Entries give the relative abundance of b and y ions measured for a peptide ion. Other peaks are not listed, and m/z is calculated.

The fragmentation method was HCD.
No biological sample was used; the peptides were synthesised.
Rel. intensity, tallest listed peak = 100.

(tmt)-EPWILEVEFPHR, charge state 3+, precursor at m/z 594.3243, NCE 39
175.119 26 y1
205.119 6 y3++
278.653 3 y4++
312.178 6 y2
359.213 40 b1
392.709 1 y6++
409.231 40 y3
456.266 17 b2
556.299 44 y4
642.345 100 b3
685.342 36 y5
755.429 74 b4
784.410 32 y6
868.513 13 b5
913.453 29 y7
997.556 11 b6
1026.537 16 y8
1139.621 1 y9

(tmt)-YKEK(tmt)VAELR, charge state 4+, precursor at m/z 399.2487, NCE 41
175.119 69 y1
261.168 3 b2++
288.203 100 y2
325.689 26 b3++
336.548 15 b4+++
393.234 61 b1
417.246 31 y3
472.808 26 y6++
488.283 72 y4
504.318 27 b4++
521.328 27 b2
537.329 9 y7++
587.351 19 y5
601.377 4 y8++
650.371 12 b3

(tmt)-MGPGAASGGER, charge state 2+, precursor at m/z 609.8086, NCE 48
175.119 100 y1
304.162 5 y2
361.211 49 b1
418.232 34 b2
505.237 9 y5
515.285 2 b3
572.306 43 b4
576.274 8 y6
643.344 34 b5
647.311 5 y7
704.332 7 y8
714.381 9 b6
801.385 12 y9
858.406 16 y10
915.456 2 b9

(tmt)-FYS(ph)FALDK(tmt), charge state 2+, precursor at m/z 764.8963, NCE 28
376.276 100 y1
377.239 41 b1
491.303 21 y2
540.302 24 b2
604.387 18 y3
675.424 21 y4
822.492 35 y5
925.406 7 b5
989.491 4 y6
1038.490 4 b6
1153.517 12 b7

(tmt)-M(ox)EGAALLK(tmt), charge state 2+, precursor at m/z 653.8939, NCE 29
376.276 100 y1
377.206 42 b1
489.360 54 y2
506.248 59 b2
563.270 7 b3
602.444 38 y3
634.307 29 b4
673.481 54 y4
705.344 35 b5
744.518 22 y5
801.540 89 y6
818.428 49 b6
930.582 57 y7
931.512 42 b7

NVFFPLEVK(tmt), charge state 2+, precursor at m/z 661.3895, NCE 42
214.119 88 b2
361.187 59 b3
376.276 100 y1
407.765 7 y5++
475.344 71 y2
604.387 55 y3
717.471 27 y4
814.524 78 y5
961.592 8 y6
1108.660 2 y7

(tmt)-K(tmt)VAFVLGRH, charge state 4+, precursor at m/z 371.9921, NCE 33
156.077 6 y1
241.645 4 y4++
294.218 6 b1++
343.752 20 b2++
369.199 29 y3
379.270 100 b3++
452.805 64 b4++
482.283 30 y4
502.339 10 b5++
581.352 4 y5
757.534 1 b3

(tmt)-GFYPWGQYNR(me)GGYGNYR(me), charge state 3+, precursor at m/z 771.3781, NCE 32
189.135 50 y1
287.192 19 b1
352.198 2 y2
434.260 45 b2
523.262 8 y4
542.768 4 y9++
597.323 100 b3
624.299 4 y10++
686.326 4 y5
694.376 4 b4
716.839 4 y12++
743.347 12 y6
756.883 6 b10++
785.394 4 b11++
800.369 54 y7
809.879 4 y13++
813.904 4 b12++
858.406 34 y14++
880.456 16 b5
895.436 4 b13++
923.947 5 b14++
937.477 14 b6
939.937 9 y15++
980.968 19 b15++
1062.500 7 b16++
1065.536 13 b7
1342.642 4 b9

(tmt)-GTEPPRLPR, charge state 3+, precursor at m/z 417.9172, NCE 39
175.119 14 y1
271.182 2 y4++
272.172 10 y2
287.192 5 b1
319.708 9 y5++
368.235 100 y6++
385.256 10 y3
388.239 28 b2
432.756 1 y7++
434.248 9 b6++
483.280 2 y8++
490.790 2 b7++
517.282 55 b3
614.335 2 b4
638.410 2 y5
735.462 2 y6

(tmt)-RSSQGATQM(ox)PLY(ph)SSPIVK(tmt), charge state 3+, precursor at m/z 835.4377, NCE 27
343.244 14 y4++
376.276 29 y1
386.271 6 b1
408.730 11 b6++
459.254 7 b7++
475.344 25 y2
523.283 27 b8++
560.335 4 b3
588.428 8 y3
596.801 80 b9++
656.859 50 y9++
685.481 100 y4
688.394 11 b4
701.869 25 b11++
730.377 9 y10++
772.513 26 y5
816.453 7 b6
823.384 37 b12++
859.545 44 y6
866.900 9 b13++
910.416 25 b14++
1016.505 6 y16++
1045.559 8 b8
1102.575 13 y7
1192.594 18 b9
1312.712 16 y9

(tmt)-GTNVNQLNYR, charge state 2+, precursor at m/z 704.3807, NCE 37
175.119 90 y1
287.192 32 b1
338.182 34 y2
388.239 24 b2
452.225 20 y3
502.282 100 b3
565.309 19 y4
601.351 86 b4
693.368 23 y5
715.394 79 b5
807.411 33 y6
843.452 95 b6
906.479 19 y7
956.536 32 b7
1020.522 24 y8
1070.579 37 b8
1121.570 19 y9

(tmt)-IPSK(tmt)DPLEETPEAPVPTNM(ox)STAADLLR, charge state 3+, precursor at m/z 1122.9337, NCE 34
175.119 12 y1
288.203 3 y2
343.254 67 b1
401.287 36 y3
440.307 2 b2
442.802 2 b4++
500.316 100 b5++
516.314 4 y4
527.339 3 b3
548.842 2 b6++
554.277 1 y10++
587.351 5 y5
605.384 10 b7++
653.327 21 y12++
658.388 16 y6
669.905 19 b8++
734.427 40 b9++
751.388 2 y14++
759.436 10 y7
784.950 48 b10++
833.477 5 b11++
846.468 15 y8
897.998 35 b12++
933.517 32 b13++
982.043 5 b14++
993.503 3 y9
999.624 40 b5
1031.577 8 b15++
1107.546 4 y10
1305.647 28 y12
1338.803 6 b8
1404.715 3 y13
1420.731 3 y24++
1467.846 10 b9
1501.768 16 y14
1512.773 3 y26++
1568.894 9 b10
1572.805 4 y15
1794.989 3 b12
1798.900 6 y17
1866.026 3 b13

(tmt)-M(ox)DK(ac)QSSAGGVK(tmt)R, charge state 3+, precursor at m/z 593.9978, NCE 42
175.119 77 y1
331.673 7 b3++
344.737 6 y4++
373.248 26 y5++
408.766 28 y6++
452.282 19 y7++
492.233 8 b2
495.798 22 y8++
532.377 5 y2
559.828 14 y9++
644.880 100 y10++
662.338 14 b3
688.467 7 y4
702.394 43 y11++
745.488 18 y5
790.397 9 b4
816.525 19 y6
903.557 16 y7
990.589 30 y8
1118.648 11 y9
1403.780 13 y11